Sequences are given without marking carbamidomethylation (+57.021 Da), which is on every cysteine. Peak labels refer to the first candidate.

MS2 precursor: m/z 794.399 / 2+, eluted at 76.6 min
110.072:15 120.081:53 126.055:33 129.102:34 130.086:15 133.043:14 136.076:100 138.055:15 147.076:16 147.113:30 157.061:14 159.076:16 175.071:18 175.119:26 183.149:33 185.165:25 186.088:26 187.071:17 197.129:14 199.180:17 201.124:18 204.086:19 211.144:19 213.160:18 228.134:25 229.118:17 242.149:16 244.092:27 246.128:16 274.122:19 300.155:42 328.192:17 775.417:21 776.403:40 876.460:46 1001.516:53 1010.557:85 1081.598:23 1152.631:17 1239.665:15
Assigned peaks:
ion	m/z
y1	147.11
y8	1010.56
y9	1081.60
y10	1152.63
y11	1239.67
b2	175.07
y1-H2O	129.10
y1-NH3	130.09
b2-H2O	157.06
b3-H2O	244.09
a2	147.08
imm F	120.08
imm Y	136.08
ID: SSSSSAAPFTLIEYK
Est. probability: 90%
PTMs: none
Elemental formula: C71H110N16O25
Share of listed intensity explained: 41%
Protein: Uncharacterized protein (GL50803_0016353, A8B686)
Protein positions: 227-241
Species: Giardia intestinalis
Observed mass: 1586.783 Da

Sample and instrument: Sample from Giardia lamblia ATCC 50803. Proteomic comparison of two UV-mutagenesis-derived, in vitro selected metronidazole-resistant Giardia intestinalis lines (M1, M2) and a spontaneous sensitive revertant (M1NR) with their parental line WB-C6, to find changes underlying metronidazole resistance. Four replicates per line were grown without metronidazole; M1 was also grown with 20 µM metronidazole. Experimental condition: material: trophozoite cells; medium: TYI-S-33; strain: WB-C6; genotype: parental, metronidazole sensitive. Digestion was done with trypsin. Tandem mass spectra were obtained on Q Exactive Plus by means of HCD fragmentation.